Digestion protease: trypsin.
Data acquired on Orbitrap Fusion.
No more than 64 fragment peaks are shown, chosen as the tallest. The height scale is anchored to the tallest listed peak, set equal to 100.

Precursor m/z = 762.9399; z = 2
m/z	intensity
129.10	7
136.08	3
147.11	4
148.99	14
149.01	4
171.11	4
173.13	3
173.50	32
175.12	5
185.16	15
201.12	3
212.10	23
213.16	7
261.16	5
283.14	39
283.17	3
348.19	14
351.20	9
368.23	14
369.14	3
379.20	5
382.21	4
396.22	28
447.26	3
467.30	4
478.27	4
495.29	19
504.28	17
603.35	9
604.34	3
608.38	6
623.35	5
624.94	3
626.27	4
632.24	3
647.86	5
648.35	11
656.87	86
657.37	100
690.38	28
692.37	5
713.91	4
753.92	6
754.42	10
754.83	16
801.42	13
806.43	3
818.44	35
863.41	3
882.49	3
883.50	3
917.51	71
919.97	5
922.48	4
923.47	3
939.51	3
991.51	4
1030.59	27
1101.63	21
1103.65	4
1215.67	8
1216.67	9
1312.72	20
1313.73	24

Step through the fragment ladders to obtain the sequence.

Neutral precursor mass: 1523.865 Da, from m/z 762.9399 at charge 2+.

y ladder, read from the C-terminal end, beginning with water plus a proton (19.018):
y1 147.11: +128.09 = K
y? 261.16: +114.05 = possibly N, or G + G
y? 348.19: +87.03 = S
y? 447.26: +99.07 = V
y? 504.28: +57.02 = G
y? 603.35: +99.07 = V
y? 690.38: +87.03 = S
y? 818.44: +128.06 = Q
y? 917.51: +99.07 = V
y? 1030.59: +113.08 = L/I
y? 1101.63: +71.04 = A
y? 1215.67: +114.04 = N
y? 1312.72: +97.05 = P
Interval from the last y ion to the full peptide (MH+): 212.15 = possibly L/I + V (order not shown)

b series, N-terminal residue first, counted from a proton (1.007):
b2 213.16: +212.15 = possibly L/I + V (order not shown)
b? 495.29: +282.13 = a gap that this step does not resolve
b? 608.38: +113.09 = L/I

What the steps support is (212.15 Da)PNALVQSVGVS(114.05 Da)K; they leave the rest open. L stands for leucine or isoleucine, which have the same mass.

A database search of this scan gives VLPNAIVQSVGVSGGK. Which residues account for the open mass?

VL accounts for the 212.15 gap (calc. 212.152).
GG accounts for the 114.05 gap (calc. 114.043).
Peptide mass: 1523.867 Da (calculated).

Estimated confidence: 0.99
Interpreted peaks: 129.10 is y1-H2O, 147.11 is y1, 185.16 is a2, 212.10 is internal-PN, 213.16 is b2, 261.16 is y3, 283.14 is internal-PNA, 348.19 is y4, 396.22 is internal-LPNA, 447.26 is y5, 467.30 is a5, 478.27 is b5-NH3, 495.29 is b5, 504.28 is y6, 603.35 is y7, 608.38 is b6, 623.35 is internal-PNAIVQ, 647.86 is y14-H2O²⁺, 648.35 is y14-NH3²⁺, 656.87 is y14²⁺, 657.37 is y14²⁺+i, 690.38 is y8, 801.42 is y9-NH3, 818.44 is y9, 917.51 is y10, 1030.59 is y11, 1101.63 is y12, 1215.67 is y13, 1216.67 is y13+i, 1312.72 is y14, 1313.73 is y14+i